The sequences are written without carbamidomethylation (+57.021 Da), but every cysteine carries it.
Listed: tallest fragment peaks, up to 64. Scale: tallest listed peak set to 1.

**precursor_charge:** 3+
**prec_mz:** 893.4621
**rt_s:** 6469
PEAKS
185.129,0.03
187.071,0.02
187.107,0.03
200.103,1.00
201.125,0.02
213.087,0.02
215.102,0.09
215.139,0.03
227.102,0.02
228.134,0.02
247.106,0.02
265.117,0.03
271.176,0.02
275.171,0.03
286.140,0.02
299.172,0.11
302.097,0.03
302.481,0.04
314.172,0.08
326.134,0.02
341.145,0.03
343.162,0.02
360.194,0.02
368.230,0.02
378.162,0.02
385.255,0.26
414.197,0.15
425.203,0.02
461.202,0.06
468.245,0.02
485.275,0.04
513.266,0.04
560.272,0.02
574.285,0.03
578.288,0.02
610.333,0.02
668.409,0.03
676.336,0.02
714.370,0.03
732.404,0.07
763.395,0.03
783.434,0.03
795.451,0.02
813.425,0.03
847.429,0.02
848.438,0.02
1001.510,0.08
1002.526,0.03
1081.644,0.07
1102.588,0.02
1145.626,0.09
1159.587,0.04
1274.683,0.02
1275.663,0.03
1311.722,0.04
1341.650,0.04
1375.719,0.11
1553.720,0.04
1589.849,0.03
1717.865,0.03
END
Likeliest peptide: AQVDVYTLAENVTEGLKDM[+15.9949]TVPLR (near certain, 99%)
Modified residues: oxidation on M19
Monoisotopic mass: 2677.3633 Da
Precursor error: +0.4 ppm
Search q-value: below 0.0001
Source protein: Flavodoxin-dependent (E)-4-hydroxy-3-methylbut-2-enyl-diphosphate synthase (ispG, A0ACD4B218)
Order taken from the database: A1-Q2, T7-A9, E10-V12, G15-K17, M19-V21, P22-R24
Explained peaks:
ion	m/z
y3	385.255
y6	732.404
y7	847.429
y10	1145.626
y11	1274.683
y12	1375.719
y15	1717.865
b2	200.103
b3	299.172
b4	414.197
b5	513.266
b6	676.336
y3-17	368.230
y6-64	668.409
y7-64	783.434
y12-64	1311.722
a3	271.176
internal LA	185.129
internal EG	187.071
internal VD-28	187.107
internal VT	201.125
internal VD	215.102
internal TL	215.139
internal QV	228.134
internal YT-18	247.106
internal YT	265.117
internal VDV	314.172
internal QVD	343.162
y7 isotope	848.438

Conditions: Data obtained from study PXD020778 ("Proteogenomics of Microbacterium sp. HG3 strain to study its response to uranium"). The sample under study is from Microbacterium sp. Conditions of this sample: strain: HG3. The proteins underwent trypsin digestion. Instrument: Q Exactive HF.